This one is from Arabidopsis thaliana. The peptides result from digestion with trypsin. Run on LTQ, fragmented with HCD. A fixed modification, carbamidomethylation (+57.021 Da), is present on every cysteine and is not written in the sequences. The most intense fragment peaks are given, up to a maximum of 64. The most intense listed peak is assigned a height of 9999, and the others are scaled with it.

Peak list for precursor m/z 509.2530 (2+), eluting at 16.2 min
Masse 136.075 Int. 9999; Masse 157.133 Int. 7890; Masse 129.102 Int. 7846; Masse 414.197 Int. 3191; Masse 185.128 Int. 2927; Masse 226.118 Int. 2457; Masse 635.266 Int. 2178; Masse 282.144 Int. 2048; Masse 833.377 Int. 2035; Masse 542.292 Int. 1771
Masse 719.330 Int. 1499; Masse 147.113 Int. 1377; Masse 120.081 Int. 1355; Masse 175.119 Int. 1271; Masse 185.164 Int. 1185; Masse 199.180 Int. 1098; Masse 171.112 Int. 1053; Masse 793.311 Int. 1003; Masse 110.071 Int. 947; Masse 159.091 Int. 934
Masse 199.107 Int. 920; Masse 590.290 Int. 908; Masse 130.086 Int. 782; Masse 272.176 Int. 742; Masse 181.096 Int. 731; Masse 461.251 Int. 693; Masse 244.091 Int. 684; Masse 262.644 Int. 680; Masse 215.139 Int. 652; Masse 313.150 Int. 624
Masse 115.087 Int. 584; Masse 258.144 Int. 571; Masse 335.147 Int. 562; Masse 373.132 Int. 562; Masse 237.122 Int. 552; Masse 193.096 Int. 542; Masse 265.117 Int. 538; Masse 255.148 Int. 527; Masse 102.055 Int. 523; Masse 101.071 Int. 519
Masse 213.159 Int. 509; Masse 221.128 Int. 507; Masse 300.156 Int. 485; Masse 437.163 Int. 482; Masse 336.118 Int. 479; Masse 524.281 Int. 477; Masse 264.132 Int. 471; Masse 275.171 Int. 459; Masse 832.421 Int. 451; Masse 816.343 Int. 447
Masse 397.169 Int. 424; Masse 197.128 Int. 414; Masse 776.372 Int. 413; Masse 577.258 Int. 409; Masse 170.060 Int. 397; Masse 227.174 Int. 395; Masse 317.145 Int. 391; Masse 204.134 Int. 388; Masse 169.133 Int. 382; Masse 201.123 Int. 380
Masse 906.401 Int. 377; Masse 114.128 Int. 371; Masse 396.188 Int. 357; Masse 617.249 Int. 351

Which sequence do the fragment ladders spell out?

Precursor (2+) at m/z 509.2530: neutral mass 1016.491 Da.

y series from the C-terminal end, starting value H2O + H+ (19.018):
y1 147.113: +128.095 = K
y2 275.171: +128.058 = Q
y3 461.251: +186.080 = W
y4 590.290: +129.039 = E
y5 719.330: +129.040 = E
y6 833.377: +114.047 = N
From the last y ion to the whole peptide (MH+): 184.12 = a mass that would fit A + L/I

Sequence with mass gaps: [gap 184.12]NEEWQK.

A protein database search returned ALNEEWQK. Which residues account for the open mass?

AL accounts for the 184.12 gap (calc. 184.121).
Its calculated mass is 1016.493 Da, and the precursor gives 1016.491.

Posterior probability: 99%
Peak assignments:
- 147.113: y1
- 275.171: y2
- 461.251: y3
- 590.290: y4
- 719.330: y5
- 833.377: y6
- 185.128: b2
- 129.102: y1-H2O
- 130.086: y1-NH3
- 258.144: y2-NH3
- 816.343: y6-NH3
- 282.144: b3-NH3
- 157.133: a2
- 373.132: int(NEE)
- 101.071: imm Q
- 102.055: imm E
- 159.091: imm W